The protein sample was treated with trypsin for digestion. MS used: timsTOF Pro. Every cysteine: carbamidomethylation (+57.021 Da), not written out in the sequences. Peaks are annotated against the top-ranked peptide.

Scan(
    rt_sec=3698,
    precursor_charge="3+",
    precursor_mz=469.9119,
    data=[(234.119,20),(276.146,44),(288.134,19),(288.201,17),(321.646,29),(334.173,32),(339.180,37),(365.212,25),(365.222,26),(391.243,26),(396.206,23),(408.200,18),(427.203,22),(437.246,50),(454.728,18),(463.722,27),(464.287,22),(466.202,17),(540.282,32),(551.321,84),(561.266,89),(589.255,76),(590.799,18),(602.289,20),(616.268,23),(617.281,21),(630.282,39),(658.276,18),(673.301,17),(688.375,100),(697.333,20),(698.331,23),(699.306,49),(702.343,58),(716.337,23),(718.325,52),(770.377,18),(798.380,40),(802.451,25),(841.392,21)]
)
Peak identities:
365.222 → y3 +FAK
464.287 → y4 +V
551.321 → y5 +S
688.375 → y6 +H
540.282 → y9²⁺ +DYL
590.799 → y10²⁺ +T
589.255 → b5-H2O
702.343 → b6-H2O
463.722 → b8-H2O²⁺
Best match: QVTDYLHSVFAK
Conf.: firm, 99%
Modified residues: none
Chemical formula: C65H98N16O19
Calculated monoisotopic mass: 1406.7194 Da
Intensity explained: 33%
Backbone bonds with an ion: 6 of 11
Order taken from the database: Q1-V2, D4-L6, F10-K12